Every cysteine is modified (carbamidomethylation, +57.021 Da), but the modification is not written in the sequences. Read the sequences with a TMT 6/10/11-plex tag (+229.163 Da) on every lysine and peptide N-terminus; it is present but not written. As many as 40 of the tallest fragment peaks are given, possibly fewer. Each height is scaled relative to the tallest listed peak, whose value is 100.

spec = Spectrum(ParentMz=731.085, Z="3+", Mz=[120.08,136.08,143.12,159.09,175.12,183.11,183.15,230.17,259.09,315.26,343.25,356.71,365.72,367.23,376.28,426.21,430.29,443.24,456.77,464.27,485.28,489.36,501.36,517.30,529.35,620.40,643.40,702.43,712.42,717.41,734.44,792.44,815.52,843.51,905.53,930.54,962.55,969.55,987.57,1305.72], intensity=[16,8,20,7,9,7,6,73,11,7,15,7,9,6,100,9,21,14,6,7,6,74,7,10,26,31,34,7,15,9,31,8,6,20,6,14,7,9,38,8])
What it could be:
#1 LSVNSISGIEEVNMIK (near certain)
Modified residues: only the fixed ones
Elemental formula: C90[13C]8H169N21[15N]2O30S
Matched intensity: 76%
Cleavages seen: 12 of 15
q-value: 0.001
Order not shown by the fragments: S5-I6, I9-E10, E11-V12
Annotation:
m/z 230.17: tag ion
m/z 259.09: int EE
m/z 315.26: a1
m/z 343.25: b1
m/z 376.28: y1
m/z 430.29: b2
m/z 489.36: y2
m/z 501.36: a3
m/z 529.35: b3
m/z 620.40: y3
m/z 643.40: b4
m/z 712.42: b5-18
m/z 717.41: y4-17
m/z 734.44: y4
m/z 815.52: a6
m/z 843.51: b6
m/z 930.54: b7
m/z 962.55: y6
m/z 969.55: b8-18
m/z 987.57: b8

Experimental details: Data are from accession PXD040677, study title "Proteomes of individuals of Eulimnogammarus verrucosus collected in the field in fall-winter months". Sample conditions: organism: Eulimnogammarus verrucosus; material: whole body; setting: lake littoral, field collected. Enzymatic digestion was performed using trypsin. Acquired on Q Exactive HF. These are deconvoluted peaks, so an ion of higher charge, the precursor included, can appear at its 1+ m/z.